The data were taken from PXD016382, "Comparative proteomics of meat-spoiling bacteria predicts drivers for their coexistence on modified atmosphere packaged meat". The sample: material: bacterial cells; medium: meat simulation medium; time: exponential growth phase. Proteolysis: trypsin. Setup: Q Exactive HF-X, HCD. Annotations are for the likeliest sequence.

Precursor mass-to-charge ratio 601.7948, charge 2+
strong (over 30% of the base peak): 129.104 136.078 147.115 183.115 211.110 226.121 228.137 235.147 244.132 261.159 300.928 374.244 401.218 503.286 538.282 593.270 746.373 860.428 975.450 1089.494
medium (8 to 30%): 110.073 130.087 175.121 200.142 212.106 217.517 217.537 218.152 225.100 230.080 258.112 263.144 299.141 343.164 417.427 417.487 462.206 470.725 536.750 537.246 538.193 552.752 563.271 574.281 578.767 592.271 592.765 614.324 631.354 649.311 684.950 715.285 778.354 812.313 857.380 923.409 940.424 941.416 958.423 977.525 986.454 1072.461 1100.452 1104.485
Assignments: 147.115 y1, 261.159 y2, 374.244 y3, 503.286 y4, 631.354 y5, 746.373 y6, 860.428 y7, 975.450 y8, 1089.494 y9, 228.137 b2, 343.164 b3, 129.104 y1-H2O, 130.087 y1-NH3, 244.132 y2-NH3, 614.324 y5-NH3, 958.423 y8-NH3, 1072.461 y9-NH3, 211.110 b2-NH3, 812.313 b7-NH3, 200.142 a2, 230.080 internal ND, 258.112 internal QE
Peptide matches:
- LNDNDQEINK (0.99)
Theoretical neutral mass: 1201.5575 Da; Mass error: +14.6 ppm; Intensity explained: 48%; Bond coverage: 9 of 9; Source protein: Restriction endonuclease (KII88_09175, A0AB35G210); Residues: 3-12; Taxon: Leuconostoc gelidum; Neutral mass: 1201.575 Da; Stretches of unproven order: none